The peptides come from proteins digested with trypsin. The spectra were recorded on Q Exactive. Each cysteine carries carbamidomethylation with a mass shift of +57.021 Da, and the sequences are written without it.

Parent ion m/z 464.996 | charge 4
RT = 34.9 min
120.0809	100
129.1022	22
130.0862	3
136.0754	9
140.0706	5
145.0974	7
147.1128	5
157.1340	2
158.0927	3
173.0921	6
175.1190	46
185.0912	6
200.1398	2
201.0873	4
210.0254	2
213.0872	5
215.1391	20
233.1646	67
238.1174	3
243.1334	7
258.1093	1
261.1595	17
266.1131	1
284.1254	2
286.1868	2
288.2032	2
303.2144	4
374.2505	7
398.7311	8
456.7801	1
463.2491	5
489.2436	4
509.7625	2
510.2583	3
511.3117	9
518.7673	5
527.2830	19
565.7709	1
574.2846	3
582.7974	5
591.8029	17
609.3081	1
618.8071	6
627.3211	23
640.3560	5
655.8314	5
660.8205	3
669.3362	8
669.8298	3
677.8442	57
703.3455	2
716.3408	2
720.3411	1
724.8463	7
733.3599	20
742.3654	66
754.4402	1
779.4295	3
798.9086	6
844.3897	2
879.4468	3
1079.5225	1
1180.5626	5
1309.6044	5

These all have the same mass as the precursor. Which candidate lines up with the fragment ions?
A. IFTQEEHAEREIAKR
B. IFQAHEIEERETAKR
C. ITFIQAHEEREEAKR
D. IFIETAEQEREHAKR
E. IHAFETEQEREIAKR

Final answer: D, IFIETAEQEREHAKR.

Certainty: 99%
Ion assignments: 120.0809 (imm F); 233.1646 (a2); 742.3654 (b12^2+); 677.8442 (y11^2+); 175.1190 (y1); 627.3211 (y10^2+); 733.3599 (b12-18^2+); 215.1391 (int(IE-28)); 527.2830 (y8^2+); 261.1595 (b2); 591.8029 (y9^2+); 511.3117 (y4); 398.7311 (y6^2+); 669.3362 (y11-17^2+); 243.1334 (int(IE)); 145.0974 (int(TA-28)); 618.8071 (y10-17^2+); 173.0921 (int(TA)); 798.9086 (y13^2+); 518.7673 (y8-17^2+); 463.2491 (y7^2+); 582.7974 (y9-18^2+); 640.3560 (y5); 201.0873 (int(AE)); 303.2144 (y2); 779.4295 (y6-17); 158.0927 (y1-17); 286.1868 (y2-17); 200.1398 (int(AK)); 258.1093 (int(EQ)); 609.3081 (b10^2+)